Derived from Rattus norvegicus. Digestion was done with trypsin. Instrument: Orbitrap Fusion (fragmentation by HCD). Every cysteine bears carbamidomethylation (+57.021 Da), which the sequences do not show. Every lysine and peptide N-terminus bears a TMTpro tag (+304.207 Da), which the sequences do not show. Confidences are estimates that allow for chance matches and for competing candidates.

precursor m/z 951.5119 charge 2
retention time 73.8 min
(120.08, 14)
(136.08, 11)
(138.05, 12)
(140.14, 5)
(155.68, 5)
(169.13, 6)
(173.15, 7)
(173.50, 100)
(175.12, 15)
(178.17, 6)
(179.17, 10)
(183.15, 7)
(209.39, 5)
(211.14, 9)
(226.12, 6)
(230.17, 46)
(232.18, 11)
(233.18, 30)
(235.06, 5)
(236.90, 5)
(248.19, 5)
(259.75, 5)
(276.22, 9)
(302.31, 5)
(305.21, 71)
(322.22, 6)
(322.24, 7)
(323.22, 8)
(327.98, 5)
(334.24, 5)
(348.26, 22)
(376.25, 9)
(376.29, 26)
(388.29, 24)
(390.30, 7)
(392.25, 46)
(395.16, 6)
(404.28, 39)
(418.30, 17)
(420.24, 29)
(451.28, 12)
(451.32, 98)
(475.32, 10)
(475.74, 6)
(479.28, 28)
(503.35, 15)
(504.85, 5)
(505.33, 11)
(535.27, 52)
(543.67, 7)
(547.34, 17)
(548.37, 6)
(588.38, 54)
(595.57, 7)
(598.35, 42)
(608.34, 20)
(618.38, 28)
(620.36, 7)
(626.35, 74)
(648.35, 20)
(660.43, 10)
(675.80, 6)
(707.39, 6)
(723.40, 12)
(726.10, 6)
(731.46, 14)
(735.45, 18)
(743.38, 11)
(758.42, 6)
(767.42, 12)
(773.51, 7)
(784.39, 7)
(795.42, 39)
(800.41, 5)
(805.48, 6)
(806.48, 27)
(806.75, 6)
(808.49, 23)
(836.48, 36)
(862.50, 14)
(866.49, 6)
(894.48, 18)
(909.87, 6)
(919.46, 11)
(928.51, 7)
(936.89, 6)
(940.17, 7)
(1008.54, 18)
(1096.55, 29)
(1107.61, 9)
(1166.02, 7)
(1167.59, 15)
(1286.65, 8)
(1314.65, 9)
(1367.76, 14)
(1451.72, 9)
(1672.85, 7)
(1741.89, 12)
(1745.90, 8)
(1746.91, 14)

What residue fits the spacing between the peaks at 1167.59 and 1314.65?
They sit 147.06 apart, and that matches phenylalanine (F) (residue mass 147.07).

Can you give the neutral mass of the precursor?
1901.009 Da. Working: subtract the proton mass 1.00728 from the m/z, then multiply by 2.

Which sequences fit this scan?
#1 DDLFVSDAFHK: 0.99

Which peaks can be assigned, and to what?
451.32 -> y1 | 305.21 -> cleaved tag | 588.38 -> y2 | 535.27 -> b2 | 392.25 -> a1 | 795.42 -> b4 | 420.24 -> b1 | 1096.55 -> b7 | 806.48 -> y4 | 648.35 -> b3 | 894.48 -> b5 | 1008.54 -> y6 | 735.45 -> y3 | 1167.59 -> b8 | 120.08 -> Imm-F | 1367.76 -> y9 | 767.42 -> a4 | 1451.72 -> b10 | 1107.61 -> y7 | 1314.65 -> b9 | 1286.65 -> a9 | 620.36 -> a3 | 866.49 -> a5